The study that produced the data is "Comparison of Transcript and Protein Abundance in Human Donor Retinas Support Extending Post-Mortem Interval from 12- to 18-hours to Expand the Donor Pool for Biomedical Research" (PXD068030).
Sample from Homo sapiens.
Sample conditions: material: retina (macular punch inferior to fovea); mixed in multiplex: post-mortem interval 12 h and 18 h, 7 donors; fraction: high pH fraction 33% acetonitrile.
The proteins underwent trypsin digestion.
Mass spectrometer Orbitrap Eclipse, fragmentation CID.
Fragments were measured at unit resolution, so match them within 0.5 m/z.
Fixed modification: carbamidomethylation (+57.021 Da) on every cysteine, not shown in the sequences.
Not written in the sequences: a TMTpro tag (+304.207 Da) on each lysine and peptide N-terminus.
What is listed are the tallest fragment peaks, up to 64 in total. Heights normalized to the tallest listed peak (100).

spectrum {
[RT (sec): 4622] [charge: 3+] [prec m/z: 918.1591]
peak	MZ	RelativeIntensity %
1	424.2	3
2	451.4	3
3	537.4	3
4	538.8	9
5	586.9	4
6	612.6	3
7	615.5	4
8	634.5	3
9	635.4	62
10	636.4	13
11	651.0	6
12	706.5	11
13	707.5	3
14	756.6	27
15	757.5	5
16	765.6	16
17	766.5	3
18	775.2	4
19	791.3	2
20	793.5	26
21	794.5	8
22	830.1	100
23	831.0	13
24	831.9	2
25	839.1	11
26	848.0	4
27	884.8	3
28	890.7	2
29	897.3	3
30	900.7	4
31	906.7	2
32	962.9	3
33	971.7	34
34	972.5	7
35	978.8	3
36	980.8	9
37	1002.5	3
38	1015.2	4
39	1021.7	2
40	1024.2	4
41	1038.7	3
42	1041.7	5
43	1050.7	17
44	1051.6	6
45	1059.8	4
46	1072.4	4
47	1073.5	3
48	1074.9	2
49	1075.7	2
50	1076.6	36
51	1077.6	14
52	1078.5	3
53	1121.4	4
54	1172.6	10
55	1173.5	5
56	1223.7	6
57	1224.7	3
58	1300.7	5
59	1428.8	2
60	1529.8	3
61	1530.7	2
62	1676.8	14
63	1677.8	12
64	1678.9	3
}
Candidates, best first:
1. FQYCVAVGAQTFPSVSAPSK: near certain, 99%
Share of listed intensity explained: 79%; Species: Homo sapiens; Observed mass: 2751.455 Da; Order not fixed by the main ion series: F1-V5, A6-V7, G8-A9, P13-V15, P18-S19
Annotation: y1 = 451.4 | y3 = 635.4 | y4 = 706.5 | y5 = 793.5 | y8 = 1076.6 | y8^2 = 538.8 | y9 = 1223.7 | b5 = 1002.5 | b7 = 1172.6 | b9 = 1300.7 | b10 = 1428.8 | b11 = 1529.8 | b11^2 = 765.6 | b12 = 1676.8 | b12^2 = 839.1 | b15^2 = 980.8 | b16^2 = 1024.2 | b11-H2O^2 = 756.6 | b12-H2O^2 = 830.1 | b15-H2O^2 = 971.7 | b16-H2O^2 = 1015.2 | b17-H2O^2 = 1050.7 | y3 M+1 = 636.4 | y4 M+1 = 707.5 | y5 M+1 = 794.5 | y8 M+1 = 1077.6 | b7 M+1 = 1173.5 | y9 M+1 = 1224.7 | b11 M+1 = 1530.7 | b12 M+1 = 1677.8